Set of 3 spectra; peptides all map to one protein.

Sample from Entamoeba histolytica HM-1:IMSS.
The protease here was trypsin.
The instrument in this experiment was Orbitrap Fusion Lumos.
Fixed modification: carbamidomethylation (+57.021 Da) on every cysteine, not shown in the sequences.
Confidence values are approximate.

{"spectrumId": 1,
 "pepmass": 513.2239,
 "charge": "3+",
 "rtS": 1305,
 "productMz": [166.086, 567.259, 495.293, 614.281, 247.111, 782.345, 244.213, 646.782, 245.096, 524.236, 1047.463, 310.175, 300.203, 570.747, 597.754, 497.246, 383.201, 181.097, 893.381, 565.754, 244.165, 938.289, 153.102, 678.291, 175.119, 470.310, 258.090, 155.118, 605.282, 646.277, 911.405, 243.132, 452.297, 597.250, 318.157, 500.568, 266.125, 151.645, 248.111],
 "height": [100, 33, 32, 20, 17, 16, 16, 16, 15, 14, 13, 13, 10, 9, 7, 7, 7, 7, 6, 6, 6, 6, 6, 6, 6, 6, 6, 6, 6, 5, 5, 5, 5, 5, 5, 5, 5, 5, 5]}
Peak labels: {"b2": 247.111, "y2": 310.175, "y8 2+": 524.236, "y9-CH4SO 2+": 565.754, "y4": 567.259, "y9 2+": 597.754, "y10-CH4SO 2+": 614.281, "y10 2+": 646.277, "y5-NH3": 678.291, "y6": 782.345, "y7-NH3": 893.381, "y8": 1047.463}
Best candidate: VM(ox)PM(ox)HQSQPCYK
Conf.: 0.99

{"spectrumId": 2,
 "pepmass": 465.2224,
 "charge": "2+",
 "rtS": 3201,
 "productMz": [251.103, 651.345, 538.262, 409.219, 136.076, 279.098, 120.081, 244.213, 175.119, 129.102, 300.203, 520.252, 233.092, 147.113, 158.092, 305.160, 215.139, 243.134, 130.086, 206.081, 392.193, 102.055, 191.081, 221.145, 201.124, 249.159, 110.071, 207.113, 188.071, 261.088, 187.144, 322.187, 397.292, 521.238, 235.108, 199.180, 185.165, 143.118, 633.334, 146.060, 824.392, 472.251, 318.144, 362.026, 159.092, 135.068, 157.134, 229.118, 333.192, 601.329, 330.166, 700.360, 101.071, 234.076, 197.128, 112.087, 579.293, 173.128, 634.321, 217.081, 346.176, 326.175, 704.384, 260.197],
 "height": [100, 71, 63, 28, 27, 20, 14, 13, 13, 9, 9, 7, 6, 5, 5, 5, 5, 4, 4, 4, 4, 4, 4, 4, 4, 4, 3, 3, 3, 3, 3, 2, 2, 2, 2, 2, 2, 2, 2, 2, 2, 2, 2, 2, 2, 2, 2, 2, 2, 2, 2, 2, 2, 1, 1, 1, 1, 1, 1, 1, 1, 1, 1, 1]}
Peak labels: {"Imm-E": 102.055, "Imm-R-NH3": 112.087, "Imm-F": 120.081, "Imm-Y": 136.076, "y1-NH3": 158.092, "y1": 175.119, "internal SF-CO": 207.113, "internal IE-CO": 215.139, "internal ES": 217.081, "internal SF": 235.108, "internal IE": 243.134, "a2": 251.103, "b2-H2O": 261.088, "b2": 279.098, "y2-NH3": 305.160, "y2": 322.187, "y5 2+": 326.175, "internal IES": 330.166, "y3-NH3": 392.193, "y3": 409.219, "y4-H2O": 520.252, "y4-NH3": 521.238, "y4": 538.262, "y5-H2O": 633.334, "y5-NH3": 634.321, "y5": 651.345}
Best candidate: DYIESFR
Conf.: 0.99

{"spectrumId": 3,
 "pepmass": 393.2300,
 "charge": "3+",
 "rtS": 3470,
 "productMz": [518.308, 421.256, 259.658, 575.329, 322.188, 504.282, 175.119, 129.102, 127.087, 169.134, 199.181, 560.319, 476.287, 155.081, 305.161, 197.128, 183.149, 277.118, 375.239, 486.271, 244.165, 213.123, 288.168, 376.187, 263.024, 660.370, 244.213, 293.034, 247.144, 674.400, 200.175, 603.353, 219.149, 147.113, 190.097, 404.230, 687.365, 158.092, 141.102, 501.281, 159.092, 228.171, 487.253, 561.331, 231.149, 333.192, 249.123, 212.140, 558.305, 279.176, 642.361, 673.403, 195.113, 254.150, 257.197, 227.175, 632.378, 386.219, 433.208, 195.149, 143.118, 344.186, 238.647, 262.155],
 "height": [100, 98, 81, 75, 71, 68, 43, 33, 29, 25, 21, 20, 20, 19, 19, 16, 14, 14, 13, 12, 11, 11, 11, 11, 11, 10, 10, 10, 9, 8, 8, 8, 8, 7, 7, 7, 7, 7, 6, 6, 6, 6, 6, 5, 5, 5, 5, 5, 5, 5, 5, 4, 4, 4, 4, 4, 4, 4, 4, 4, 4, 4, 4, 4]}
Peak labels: {"internal GP-CO": 127.087, "internal GP": 155.081, "y1-NH3": 158.092, "internal PV-CO": 169.134, "y1": 175.119, "internal PV": 197.128, "a2": 200.175, "internal VF-CO": 219.149, "b2": 228.171, "internal VF": 247.144, "internal FE-CO": 249.123, "internal VGP": 254.150, "y4 2+": 259.658, "internal FE": 277.118, "y5 2+": 288.168, "y2-NH3": 305.161, "y2": 322.188, "b3": 375.239, "internal VFE": 376.187, "y3-NH3": 404.230, "y3": 421.256, "internal FEVG": 433.208, "a4": 476.287, "b4-H2O": 486.271, "b4-NH3": 487.253, "y4-NH3": 501.281, "b4": 504.282, "y4": 518.308, "y5-NH3": 558.305, "y5": 575.329, "b5": 603.353, "a6": 632.378, "b6-H2O": 642.361, "b6": 660.370, "y6": 674.400}
Best candidate: KVFEVGPVFR
Conf.: 0.99

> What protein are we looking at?
aspartate--tRNA ligase (EHI_175050, C4LZN0).

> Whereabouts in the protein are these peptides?
VMPMHQSQPCYK (30-41), KVFEVGPVFR (308-317), DYIESFR (497-503).

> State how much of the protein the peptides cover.
They cover 5% of the protein, 29 of its 544 residues.